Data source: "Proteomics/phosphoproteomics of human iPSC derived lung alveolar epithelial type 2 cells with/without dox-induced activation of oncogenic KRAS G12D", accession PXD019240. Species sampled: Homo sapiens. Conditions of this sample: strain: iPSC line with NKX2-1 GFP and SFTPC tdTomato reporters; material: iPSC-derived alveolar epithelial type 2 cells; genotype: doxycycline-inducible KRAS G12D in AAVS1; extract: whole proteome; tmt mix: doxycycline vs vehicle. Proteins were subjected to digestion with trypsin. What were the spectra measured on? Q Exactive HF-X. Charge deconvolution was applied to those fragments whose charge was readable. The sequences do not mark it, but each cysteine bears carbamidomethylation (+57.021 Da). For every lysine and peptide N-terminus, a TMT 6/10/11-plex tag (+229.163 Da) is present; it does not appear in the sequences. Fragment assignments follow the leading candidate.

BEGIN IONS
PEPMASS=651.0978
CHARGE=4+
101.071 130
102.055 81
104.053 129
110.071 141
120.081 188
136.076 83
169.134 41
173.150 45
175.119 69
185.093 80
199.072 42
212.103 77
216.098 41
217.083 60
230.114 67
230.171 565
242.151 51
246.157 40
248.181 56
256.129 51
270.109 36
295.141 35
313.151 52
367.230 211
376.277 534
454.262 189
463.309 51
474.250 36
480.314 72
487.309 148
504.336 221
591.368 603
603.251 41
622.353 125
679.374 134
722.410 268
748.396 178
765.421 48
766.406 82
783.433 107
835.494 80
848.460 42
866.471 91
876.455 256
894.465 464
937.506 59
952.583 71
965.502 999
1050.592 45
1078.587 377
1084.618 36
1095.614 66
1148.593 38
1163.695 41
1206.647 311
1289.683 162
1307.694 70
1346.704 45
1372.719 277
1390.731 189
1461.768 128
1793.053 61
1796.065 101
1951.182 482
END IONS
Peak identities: 376.277 y1 +K | 504.336 y2 +Q | 591.368 y3 +S | 722.410 y4 +M | 835.494 y5 +L | 367.230 b1 +H | 454.262 b2 +S | 622.353 b4 +PA | 679.374 b5 +G | 766.406 b6 +S | 894.465 b7 +Q | 965.502 b8 +A | 1078.587 b9 +L | 1206.647 b10 +Q | 1307.694 b11 +T | 487.309 y2-NH3 | 748.396 b6-H2O | 876.455 b7-H2O | 474.250 b8-H2O 2+ | 1289.683 b11-H2O | 1390.731 b12-H2O | 1461.768 b13-H2O | 866.471 a7 | 937.506 a8 | 1050.592 a9 | 185.093 int(SP) | 199.072 int(SE-H2O) | 212.103 int(QT-H2O) | 216.098 int(SQ) | 217.083 int(SE) | 230.114 int(QT) | 242.151 int(LQ) | 256.129 int(SPA) | 313.151 int(SPAG) | 101.071 imm Q | 102.055 imm E | 104.053 imm M | 110.071 imm H | 230.171 cleaved tag
Proposed peptide: HSPAGSQALQTTAASELMSQK
Match confidence: 99%
Lower-ranked matches: none
Mods: only the fixed ones
Monoisotopic mass: 2600.3634 Da
Mass error: -0.5 ppm
Share of listed intensity explained: 78%
Bond coverage: 15 of 20
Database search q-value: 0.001
Protein match: NF-X1-type zinc finger protein NFXL1 (NFXL1, Q6ZNB6)
Position in protein: 64-84
Organism: Homo sapiens
Observed mass: 2600.362 Da